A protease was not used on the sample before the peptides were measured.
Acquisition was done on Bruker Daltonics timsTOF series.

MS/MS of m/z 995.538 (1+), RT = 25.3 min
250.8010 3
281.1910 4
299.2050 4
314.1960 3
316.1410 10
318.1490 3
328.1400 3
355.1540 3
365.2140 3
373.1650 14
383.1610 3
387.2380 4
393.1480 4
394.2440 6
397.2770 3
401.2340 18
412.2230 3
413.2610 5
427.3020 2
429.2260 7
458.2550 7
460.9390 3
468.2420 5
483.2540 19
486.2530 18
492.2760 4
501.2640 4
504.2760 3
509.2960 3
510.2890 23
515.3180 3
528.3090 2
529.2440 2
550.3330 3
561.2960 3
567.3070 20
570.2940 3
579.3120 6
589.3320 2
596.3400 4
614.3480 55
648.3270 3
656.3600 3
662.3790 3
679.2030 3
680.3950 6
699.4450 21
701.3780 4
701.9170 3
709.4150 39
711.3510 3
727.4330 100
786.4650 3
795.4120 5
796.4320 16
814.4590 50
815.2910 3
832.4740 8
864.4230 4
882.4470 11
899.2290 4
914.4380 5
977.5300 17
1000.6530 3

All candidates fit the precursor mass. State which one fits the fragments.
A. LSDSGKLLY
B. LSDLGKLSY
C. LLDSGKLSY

The answer is B.

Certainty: high
What each peak is:
299.2050  internal LGK
316.1410  b3
373.1650  internal SDLG
401.2340  a4
429.2260  b4
458.2550  a5
468.2420  b5-H2O
486.2530  b5
492.2760  y4-H2O
510.2890  y4
567.3070  y5
596.3400  b6-H2O
614.3480  b6
662.3790  y6-H2O
680.3950  y6
709.4150  b7-H2O
727.4330  b7
786.4650  a8
795.4120  y7
796.4320  b8-H2O
814.4590  b8
864.4230  y8-H2O
882.4470  y8
977.5300  precursor-H2O